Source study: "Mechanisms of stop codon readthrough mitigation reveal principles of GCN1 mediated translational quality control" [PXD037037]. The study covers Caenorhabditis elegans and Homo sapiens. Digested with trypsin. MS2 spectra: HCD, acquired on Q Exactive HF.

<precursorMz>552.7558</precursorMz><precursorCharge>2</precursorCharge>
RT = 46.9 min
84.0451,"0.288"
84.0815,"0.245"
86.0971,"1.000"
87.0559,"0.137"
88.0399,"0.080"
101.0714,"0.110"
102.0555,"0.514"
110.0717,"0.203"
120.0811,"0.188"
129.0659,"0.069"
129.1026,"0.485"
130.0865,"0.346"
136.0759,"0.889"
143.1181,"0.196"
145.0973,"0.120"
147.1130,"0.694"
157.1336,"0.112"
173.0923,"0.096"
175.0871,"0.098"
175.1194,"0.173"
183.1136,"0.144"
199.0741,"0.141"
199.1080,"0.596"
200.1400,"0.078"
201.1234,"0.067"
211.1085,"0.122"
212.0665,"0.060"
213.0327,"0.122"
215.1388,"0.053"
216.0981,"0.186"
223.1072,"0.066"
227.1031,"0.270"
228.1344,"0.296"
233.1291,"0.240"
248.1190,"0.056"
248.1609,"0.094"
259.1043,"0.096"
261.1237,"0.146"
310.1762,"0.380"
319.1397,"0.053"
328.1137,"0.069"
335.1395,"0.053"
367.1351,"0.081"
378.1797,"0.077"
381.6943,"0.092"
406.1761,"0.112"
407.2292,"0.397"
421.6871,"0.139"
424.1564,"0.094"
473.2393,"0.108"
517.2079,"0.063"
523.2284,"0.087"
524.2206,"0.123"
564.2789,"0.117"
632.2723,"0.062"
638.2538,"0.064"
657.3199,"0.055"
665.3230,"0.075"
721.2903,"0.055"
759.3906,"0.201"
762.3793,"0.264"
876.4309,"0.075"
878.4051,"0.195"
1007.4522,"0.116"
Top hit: PESGNFYYK (99%)
Calculated monoisotopic mass: 1103.4924 Da
Precursor mass error: +4.2 ppm
Intensity explained: 48%
Bond coverage: 5 of 8
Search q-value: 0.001
Protein's organism: Caenorhabditis elegans
Order taken from the database: S3-F6
Fragment ions:
84.0451,"0.288" = imm. E-H2O
84.0815,"0.245" = imm. K-NH3
86.0971,"1.000" = none
87.0559,"0.137" = imm. N
88.0399,"0.080" = none
101.0714,"0.110" = none
102.0555,"0.514" = imm. E
110.0717,"0.203" = none
120.0811,"0.188" = imm. F
129.0659,"0.069" = none
129.1026,"0.485" = y1-H2O
130.0865,"0.346" = y1-NH3
136.0759,"0.889" = imm. Y
143.1181,"0.196" = none
145.0973,"0.120" = none
147.1130,"0.694" = y1
157.1336,"0.112" = none
173.0923,"0.096" = none
175.0871,"0.098" = none
175.1194,"0.173" = none
183.1136,"0.144" = none
199.0741,"0.141" = none
199.1080,"0.596" = a2
200.1400,"0.078" = none
201.1234,"0.067" = none
211.1085,"0.122" = none
212.0665,"0.060" = none
213.0327,"0.122" = none
215.1388,"0.053" = none
216.0981,"0.186" = none
223.1072,"0.066" = none
227.1031,"0.270" = b2
228.1344,"0.296" = none
233.1291,"0.240" = none
248.1190,"0.056" = none
248.1609,"0.094" = none
259.1043,"0.096" = internal SGN
261.1237,"0.146" = none
310.1762,"0.380" = y2
319.1397,"0.053" = internal GNF
328.1137,"0.069" = none
335.1395,"0.053" = none
367.1351,"0.081" = none
378.1797,"0.077" = none
381.6943,"0.092" = none
406.1761,"0.112" = internal SGNF
407.2292,"0.397" = none
421.6871,"0.139" = none
424.1564,"0.094" = none
473.2393,"0.108" = y3
517.2079,"0.063" = none
523.2284,"0.087" = none
524.2206,"0.123" = none
564.2789,"0.117" = none
632.2723,"0.062" = b6
638.2538,"0.064" = none
657.3199,"0.055" = none
665.3230,"0.075" = none
721.2903,"0.055" = none
759.3906,"0.201" = none
762.3793,"0.264" = none
876.4309,"0.075" = none
878.4051,"0.195" = y7
1007.4522,"0.116" = y8